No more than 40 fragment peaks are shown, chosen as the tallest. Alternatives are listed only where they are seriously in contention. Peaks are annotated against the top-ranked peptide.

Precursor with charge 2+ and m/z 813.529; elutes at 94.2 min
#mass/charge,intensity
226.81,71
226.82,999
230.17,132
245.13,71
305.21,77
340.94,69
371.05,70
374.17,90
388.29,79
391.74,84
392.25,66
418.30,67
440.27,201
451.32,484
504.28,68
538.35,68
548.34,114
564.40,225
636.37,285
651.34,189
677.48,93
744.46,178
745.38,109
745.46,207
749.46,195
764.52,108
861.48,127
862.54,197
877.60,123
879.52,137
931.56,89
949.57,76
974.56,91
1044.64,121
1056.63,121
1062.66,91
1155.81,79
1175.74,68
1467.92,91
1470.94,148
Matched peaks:
451.32,y1
564.40,y2
677.48,y3
764.52,y4
877.60,y5
392.25,b1
636.37,b3
749.46,b4
862.54,b5
949.57,b6
1062.66,b7
1175.74,b8
931.56,b6-H2O
1044.64,b7-H2O
305.21,tag ion
Interpretation: [TMTpro]-SMLLLSLLK[TMTpro] (confident)
PTMs: a TMTpro tag on the N-terminus and a TMTpro tag on K9
Formula: C63[13C]14H138N12[15N]4O18S
Backbone bonds with an ion: 7 of 8
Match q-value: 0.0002
Taxon: Bdellovibrio bacteriovorus
Residues whose order the peaks leave open: M2-L3
Likely interfering peptide: [TMTpro]-MTNPLLTPFELPPFSK[TMTpro], 3+, precursor 814.13. Ions: y2 538.35, b3 651.34, b5 861.48, y5 879.52, b6 974.56

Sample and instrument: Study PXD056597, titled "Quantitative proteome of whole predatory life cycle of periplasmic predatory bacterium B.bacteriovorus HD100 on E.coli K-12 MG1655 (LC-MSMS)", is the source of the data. Sample species: Bdellovibrio bacteriovorus HD100. Experimental condition: strain: HD100 and K-12 MG1655; material: cell pellet; genotype: wild type; medium: Ca/HEPES buffer. Proteolysis was carried out with trypsin. Recorded on Orbitrap Fusion Lumos.